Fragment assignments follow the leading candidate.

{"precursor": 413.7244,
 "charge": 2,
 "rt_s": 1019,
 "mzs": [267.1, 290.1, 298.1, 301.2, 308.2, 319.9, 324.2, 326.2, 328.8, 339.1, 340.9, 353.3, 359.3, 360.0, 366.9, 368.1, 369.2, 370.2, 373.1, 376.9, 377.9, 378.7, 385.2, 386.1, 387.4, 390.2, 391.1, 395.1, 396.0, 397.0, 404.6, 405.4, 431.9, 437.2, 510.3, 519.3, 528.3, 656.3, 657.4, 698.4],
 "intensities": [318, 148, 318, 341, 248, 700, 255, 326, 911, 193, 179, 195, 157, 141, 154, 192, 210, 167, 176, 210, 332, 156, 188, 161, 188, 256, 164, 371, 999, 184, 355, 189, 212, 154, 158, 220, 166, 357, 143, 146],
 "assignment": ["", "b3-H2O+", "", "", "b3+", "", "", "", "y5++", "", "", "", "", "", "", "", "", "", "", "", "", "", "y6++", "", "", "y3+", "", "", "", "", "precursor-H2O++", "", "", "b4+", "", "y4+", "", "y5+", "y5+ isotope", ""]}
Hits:
- GLHEKDK 98%
Modified residues: none
Formula: C35H59N11O12
Matched intensity: 28%
Backbone bonds with an ion: 4 of 6
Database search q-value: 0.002
Precursor neutral mass: 825.434 Da

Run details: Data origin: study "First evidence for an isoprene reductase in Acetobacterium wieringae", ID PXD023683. The sample: organism: enrichment culture (Acetobacterium wieringae and Comamonas sp.); material: cells; medium: H2/bicarbonate minimal medium; treatment: isoprene; time: 10 days. The proteins had been digested by trypsin. Fragmentation: HCD; instrument: Orbitrap Fusion Lumos. Fragment m/z values are accurate only to about 0.5.